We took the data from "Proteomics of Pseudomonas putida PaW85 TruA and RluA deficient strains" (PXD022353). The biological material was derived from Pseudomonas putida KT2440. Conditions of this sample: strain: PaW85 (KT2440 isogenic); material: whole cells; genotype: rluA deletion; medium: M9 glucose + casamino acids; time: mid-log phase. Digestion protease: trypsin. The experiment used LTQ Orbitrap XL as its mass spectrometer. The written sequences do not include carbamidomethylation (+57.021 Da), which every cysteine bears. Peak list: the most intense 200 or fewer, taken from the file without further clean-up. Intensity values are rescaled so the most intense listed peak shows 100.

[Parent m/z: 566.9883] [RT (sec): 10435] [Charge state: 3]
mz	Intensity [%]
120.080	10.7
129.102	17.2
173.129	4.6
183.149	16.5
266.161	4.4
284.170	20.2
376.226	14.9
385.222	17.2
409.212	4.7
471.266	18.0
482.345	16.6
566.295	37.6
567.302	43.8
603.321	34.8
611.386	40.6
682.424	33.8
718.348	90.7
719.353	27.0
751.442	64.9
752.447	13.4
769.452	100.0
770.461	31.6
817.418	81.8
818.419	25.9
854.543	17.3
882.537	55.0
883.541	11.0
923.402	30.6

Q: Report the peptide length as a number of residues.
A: Residue count: 15.

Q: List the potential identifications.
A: RLIVEASIVDAFTHK
Estimated confidence: 99%
Not ruled out: none

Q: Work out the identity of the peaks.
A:
- imm. F, 120.080
- y1-H2O, 129.102
- y2-H2O, 266.161
- y2, 284.170
- b7-H2O^2, 376.226
- y3, 385.222
- y7^2, 409.212
- b4, 482.345
- y5, 603.321
- b5, 611.386
- b6, 682.424
- y6, 718.348
- y6+i, 719.353
- b7-H2O, 751.442
- b7-H2O+i, 752.447
- b7, 769.452
- b7+i, 770.461
- y7, 817.418
- y7+i, 818.419
- a8, 854.543
- b8, 882.537
- b8+i, 883.541

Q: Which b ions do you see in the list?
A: b4, b5, b6, b7 and b8.

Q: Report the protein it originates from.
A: NAD+-dependent succinate semialdehyde dehydrogenase (sad-II, Q88I50), residues 272 to 286.

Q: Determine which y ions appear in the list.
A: y2, y3, y5, y6 and y7.